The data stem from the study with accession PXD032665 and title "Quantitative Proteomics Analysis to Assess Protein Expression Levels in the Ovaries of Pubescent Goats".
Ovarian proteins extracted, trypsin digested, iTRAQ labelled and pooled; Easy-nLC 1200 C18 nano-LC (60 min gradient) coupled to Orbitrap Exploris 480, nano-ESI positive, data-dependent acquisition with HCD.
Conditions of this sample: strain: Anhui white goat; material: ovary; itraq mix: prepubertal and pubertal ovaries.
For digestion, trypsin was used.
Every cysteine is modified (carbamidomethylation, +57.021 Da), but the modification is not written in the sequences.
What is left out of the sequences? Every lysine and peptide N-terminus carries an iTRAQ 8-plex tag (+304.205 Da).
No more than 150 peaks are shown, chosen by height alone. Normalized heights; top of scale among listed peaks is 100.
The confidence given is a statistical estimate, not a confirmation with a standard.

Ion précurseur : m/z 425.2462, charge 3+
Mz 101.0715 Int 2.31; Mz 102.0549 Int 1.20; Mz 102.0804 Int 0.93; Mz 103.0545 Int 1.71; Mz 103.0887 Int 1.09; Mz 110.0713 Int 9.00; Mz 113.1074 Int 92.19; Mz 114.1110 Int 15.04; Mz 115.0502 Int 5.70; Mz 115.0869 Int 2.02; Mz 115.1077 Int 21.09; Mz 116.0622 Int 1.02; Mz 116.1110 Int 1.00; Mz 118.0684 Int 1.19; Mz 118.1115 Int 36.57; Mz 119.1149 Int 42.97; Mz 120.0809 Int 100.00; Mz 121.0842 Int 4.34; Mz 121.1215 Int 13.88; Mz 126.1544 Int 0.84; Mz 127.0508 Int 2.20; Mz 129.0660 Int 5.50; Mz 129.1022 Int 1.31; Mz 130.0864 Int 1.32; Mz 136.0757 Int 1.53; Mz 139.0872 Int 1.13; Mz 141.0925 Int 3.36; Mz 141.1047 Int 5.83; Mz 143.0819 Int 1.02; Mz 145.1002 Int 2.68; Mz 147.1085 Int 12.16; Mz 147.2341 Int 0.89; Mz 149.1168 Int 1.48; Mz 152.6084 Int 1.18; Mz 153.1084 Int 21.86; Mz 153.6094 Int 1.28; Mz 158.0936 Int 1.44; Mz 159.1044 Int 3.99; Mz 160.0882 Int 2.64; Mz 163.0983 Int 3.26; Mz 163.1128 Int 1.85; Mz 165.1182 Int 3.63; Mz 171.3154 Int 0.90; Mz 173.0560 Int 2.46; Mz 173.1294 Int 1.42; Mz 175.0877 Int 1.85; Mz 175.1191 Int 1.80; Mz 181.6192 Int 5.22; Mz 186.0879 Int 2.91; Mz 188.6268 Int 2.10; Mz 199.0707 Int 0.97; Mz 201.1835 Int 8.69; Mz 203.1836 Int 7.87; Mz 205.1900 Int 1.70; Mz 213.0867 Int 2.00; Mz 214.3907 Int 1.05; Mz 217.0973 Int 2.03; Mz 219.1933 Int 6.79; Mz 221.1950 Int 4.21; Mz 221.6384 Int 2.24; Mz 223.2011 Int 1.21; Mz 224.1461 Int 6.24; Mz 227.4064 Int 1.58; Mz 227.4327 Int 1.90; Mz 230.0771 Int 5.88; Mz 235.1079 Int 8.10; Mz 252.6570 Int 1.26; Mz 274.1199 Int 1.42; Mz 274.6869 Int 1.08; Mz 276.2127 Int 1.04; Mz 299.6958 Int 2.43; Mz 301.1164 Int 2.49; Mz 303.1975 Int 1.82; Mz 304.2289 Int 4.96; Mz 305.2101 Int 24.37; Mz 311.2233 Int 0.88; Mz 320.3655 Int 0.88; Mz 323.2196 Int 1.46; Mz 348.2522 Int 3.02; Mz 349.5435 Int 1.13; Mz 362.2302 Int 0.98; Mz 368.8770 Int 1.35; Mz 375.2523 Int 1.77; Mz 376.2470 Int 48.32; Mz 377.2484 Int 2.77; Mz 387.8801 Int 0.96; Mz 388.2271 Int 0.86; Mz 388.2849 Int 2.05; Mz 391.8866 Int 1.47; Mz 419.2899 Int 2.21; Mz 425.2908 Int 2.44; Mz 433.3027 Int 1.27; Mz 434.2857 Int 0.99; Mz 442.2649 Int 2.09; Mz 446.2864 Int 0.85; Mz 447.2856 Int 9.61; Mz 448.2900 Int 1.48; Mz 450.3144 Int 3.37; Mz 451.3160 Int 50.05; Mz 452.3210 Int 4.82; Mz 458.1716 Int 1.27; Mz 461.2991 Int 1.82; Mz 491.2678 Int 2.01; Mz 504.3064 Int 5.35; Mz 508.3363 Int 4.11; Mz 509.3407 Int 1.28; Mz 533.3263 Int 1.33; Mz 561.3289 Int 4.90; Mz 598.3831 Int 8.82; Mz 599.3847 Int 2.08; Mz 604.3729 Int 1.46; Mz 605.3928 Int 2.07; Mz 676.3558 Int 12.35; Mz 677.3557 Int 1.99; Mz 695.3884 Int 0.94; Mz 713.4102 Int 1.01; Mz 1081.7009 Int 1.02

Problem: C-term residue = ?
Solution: That is lysine (K).

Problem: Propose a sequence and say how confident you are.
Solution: AAGGDFK (prob. 99%)

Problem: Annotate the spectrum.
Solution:
* 451.3160 = y1
* 598.3831 = y2
* 299.6958 = y2++
* 713.4102 = y3
* 376.2470 = b1
* 447.2856 = b2
* 504.3064 = b3
* 561.3289 = b4
* 676.3558 = b5
* 433.3027 = y1-H2O
* 434.2857 = y1-NH3
* 348.2522 = a1
* 419.2899 = a2
* 186.0879 = AGG internal
* 230.0771 = GGD internal
* 305.2101 = whole tag
* 113.1074 = reporter
* 114.1110 = reporter
* 115.1077 = reporter
* 116.1110 = reporter
* 118.1115 = reporter
* 119.1149 = reporter
* 121.1215 = reporter
* 377.2484 = b1 isotope
* 448.2900 = b2 isotope
* 452.3210 = y1 isotope
* 599.3847 = y2 isotope
* 677.3557 = b5 isotope

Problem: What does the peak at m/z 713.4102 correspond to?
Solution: The m/z 713.4102 peak is y3, meaning the last 3 residues (DFK), charge 1+.